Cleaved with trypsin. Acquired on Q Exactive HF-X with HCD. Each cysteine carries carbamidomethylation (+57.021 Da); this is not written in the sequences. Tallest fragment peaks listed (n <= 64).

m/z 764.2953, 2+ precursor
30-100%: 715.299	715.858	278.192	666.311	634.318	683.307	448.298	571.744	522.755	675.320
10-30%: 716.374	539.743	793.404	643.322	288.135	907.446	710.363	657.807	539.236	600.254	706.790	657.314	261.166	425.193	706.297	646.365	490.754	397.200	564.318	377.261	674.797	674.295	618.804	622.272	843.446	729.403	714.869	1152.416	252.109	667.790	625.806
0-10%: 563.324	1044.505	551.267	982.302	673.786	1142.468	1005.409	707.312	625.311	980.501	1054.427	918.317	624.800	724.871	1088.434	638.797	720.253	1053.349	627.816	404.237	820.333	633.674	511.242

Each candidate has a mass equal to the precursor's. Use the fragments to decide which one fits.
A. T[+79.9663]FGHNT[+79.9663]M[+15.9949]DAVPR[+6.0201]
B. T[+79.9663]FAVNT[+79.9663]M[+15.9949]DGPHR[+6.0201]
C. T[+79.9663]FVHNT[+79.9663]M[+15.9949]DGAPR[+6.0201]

A, i.e. T[+79.9663]FGHNT[+79.9663]M[+15.9949]DAVPR[+6.0201].

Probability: 0.99
What each peak is:
y2	278.192
y3	377.261
y4	448.298
y5	563.324
y6	710.363
y8	1005.409
y9	1142.468
y9 2+	571.744
y10 2+	600.254
y11 2+	673.786
y2-NH3	261.166
y6-CH4SO	646.365
y7-H3PO4	793.404
y7-H3PO4 2+	397.200
y8-H3PO4	907.446
y9-H3PO4	1044.505
y9-H3PO4 2+	522.755
y9-CH4SO 2+	539.743
y10-H3PO4 2+	551.267
y11-H3PO4 2+	624.800
b3-H3PO4	288.135
b4-H3PO4	425.193
b5-H3PO4	539.236
b6-H3PO4	720.253
b8-H3PO4	982.302
b9-H3PO4	1053.349
b10-H3PO4	1152.416
parent-H3PO4 2+	715.299
internal-HN	252.109